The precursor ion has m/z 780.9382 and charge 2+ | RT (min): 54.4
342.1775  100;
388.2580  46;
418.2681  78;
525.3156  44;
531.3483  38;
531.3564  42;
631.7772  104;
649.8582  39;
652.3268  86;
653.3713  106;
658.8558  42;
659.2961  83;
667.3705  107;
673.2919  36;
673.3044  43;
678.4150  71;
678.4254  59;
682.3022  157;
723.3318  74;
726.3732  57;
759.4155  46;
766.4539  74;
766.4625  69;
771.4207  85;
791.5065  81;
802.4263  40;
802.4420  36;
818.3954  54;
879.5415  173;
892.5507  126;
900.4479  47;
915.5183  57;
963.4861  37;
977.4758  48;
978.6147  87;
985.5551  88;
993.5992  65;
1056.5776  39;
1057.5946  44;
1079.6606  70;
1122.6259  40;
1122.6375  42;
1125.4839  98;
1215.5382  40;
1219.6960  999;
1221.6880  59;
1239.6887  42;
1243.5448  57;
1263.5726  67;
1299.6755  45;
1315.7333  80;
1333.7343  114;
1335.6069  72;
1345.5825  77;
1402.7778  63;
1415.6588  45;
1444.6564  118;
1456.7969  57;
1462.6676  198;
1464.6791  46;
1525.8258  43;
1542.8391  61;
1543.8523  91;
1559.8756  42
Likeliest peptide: NLNPETTLFIIASK [99%]
Modifications: none
Elemental formula: C71H117N17O22
Precursor error: +3.8 ppm
Explained intensity: 36%
Observed mass: 1559.862 Da
Peaks accounted for: 342.18 is b3 | 418.27 is y4 | 531.35 is y5 | 658.86 is y12-NH3²⁺ | 667.37 is y12²⁺ | 678.42 is y6 | 791.51 is y7 | 892.55 is y8 | 993.60 is y9 | 1122.64 is y10 | 1219.70 is y11 | 1315.73 is y12-H2O | 1333.73 is y12

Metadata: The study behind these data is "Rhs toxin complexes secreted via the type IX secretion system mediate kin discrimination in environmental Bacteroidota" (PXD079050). The sample is from Chryseobacterium nematophagum. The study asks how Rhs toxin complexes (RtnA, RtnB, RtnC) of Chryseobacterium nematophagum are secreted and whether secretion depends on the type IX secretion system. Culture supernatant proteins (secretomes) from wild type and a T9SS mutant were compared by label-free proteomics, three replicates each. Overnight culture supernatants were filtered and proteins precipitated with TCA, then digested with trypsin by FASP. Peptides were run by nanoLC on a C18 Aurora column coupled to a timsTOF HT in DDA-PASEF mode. Sample details: material: culture supernatant (secreted proteins); genotype: wild type; time: overnight culture; extract: TCA precipitation. Proteins were digested with trypsin. The experiment used timsTOF HT as its mass spectrometer.